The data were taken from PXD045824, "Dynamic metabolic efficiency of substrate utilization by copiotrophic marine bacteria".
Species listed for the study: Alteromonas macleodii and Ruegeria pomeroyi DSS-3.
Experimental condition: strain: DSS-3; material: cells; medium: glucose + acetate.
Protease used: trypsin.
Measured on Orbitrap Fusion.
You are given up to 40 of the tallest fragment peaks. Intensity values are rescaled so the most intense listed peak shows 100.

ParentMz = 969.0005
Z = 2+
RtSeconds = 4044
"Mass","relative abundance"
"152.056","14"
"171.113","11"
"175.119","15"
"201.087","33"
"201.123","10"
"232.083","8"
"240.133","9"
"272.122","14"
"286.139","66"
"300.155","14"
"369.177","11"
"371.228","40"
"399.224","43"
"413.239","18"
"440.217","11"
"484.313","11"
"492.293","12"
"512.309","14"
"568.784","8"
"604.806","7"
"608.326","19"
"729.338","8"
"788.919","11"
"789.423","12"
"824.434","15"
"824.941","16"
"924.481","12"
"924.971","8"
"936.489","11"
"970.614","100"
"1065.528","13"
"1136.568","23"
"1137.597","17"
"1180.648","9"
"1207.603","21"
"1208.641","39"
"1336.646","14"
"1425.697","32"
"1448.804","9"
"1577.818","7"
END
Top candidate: VADILPKRDEAPAAEAAEA
Estimated confidence: high, 90%
Modifications: none; Share of listed intensity explained: 51%; Bond coverage: 8 of 18; Source protein: Small ribosomal subunit protein uS5 (rpsE, Q5LW41); Taxon: Ruegeria pomeroyi; Observed mass: 1935.986 Da; Order not shown by the fragments: V1-A2, P6-A11, P12-E15, A17-E18
Ions assigned: {"b2": 171.113, "y2-H2O": 201.087, "int. APA": 240.133, "y3-H2O": 272.122, "b3": 286.139, "int. ADI": 300.155, "int. EAPA": 369.177, "a4": 371.228, "b4": 399.224, "int. ADIL": 413.239, "a5": 484.313, "b5": 512.309, "y8": 729.338, "b15^2+": 788.919, "b15^2+ 13C": 789.423, "b16^2+": 824.434, "b16^2+ 13C": 824.941, "b18^2+": 924.481, "y14": 1425.697}